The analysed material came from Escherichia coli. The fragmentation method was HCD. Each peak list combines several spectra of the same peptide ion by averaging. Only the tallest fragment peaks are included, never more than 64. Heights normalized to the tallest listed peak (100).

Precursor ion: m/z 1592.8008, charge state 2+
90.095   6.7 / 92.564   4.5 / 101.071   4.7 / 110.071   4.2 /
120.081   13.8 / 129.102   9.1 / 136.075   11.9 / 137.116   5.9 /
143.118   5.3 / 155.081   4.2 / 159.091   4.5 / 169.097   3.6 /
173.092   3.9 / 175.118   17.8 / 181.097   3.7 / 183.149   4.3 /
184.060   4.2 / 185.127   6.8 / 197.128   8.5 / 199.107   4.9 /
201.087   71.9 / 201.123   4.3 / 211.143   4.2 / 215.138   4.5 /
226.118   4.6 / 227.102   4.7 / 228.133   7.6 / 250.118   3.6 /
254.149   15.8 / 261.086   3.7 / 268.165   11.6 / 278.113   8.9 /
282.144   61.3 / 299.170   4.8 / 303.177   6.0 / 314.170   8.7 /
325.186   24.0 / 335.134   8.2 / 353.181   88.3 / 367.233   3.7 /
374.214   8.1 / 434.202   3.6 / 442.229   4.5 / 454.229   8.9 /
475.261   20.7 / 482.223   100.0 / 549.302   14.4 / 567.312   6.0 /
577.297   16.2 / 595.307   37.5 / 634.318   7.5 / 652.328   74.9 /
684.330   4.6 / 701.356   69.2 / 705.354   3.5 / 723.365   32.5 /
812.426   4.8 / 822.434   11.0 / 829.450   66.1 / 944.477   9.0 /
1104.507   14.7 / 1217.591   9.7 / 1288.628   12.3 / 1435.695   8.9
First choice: Q[Gln->pyro-Glu]AVAEIGAVASGISGSGPTLFALC[Carbamidomethyl]DKPETAQR
Posterior probability: 99%
Other contenders: none in contention
Modified residues: cyclisation to pyroglutamate on Q1 and carbamidomethylation on C24
Formula: C137H222N38O47S
Calculated monoisotopic mass: 3183.5870 Da
Share of listed intensity explained: 87%
Backbone bonds with an ion: 18 of 31
Order not shown by the fragments: Q1-V3, A10-L20, P27-E28
Marked peaks: 101.071 = immonium Q | 120.081 = immonium F | 155.081 = a(2)+ | 173.092 = internal TA | 175.118 = y(1)+ | 181.097 = internal PT-H2O | 185.127 = internal AL | 197.128 = internal TL-H2O | 199.107 = internal PT | 201.087 = internal AE | 201.123 = internal IS | 215.138 = internal TL | 227.102 = internal PE | 228.133 = internal GAV | 254.149 = a(3)+ | 282.144 = b(3)+ | 299.170 = internal GAVA | 303.177 = y(2)+ | 314.170 = internal AEI | 325.186 = a(4)+ | 353.181 = b(4)+ | 374.214 = y(3)+ | 454.229 = a(5)+ | 475.261 = y(4)+ | 482.223 = b(5)+ | 567.312 = a(6)+ | 577.297 = b(6)-H2O+ | 595.307 = b(6)+ | 634.318 = b(7)-H2O+ | 652.328 = b(7)+ | 684.330 = y(6)-NH3+ | 701.356 = y(6)+ | 705.354 = b(8)-H2O+ | 723.365 = b(8)+ | 812.426 = y(7)-NH3+ | 822.434 = b(9)+ | 829.450 = y(7)+ | 944.477 = y(8)+ | 1104.507 = y(9)+ | 1217.591 = y(10)+ | 1288.628 = y(11)+ | 1435.695 = y(12)+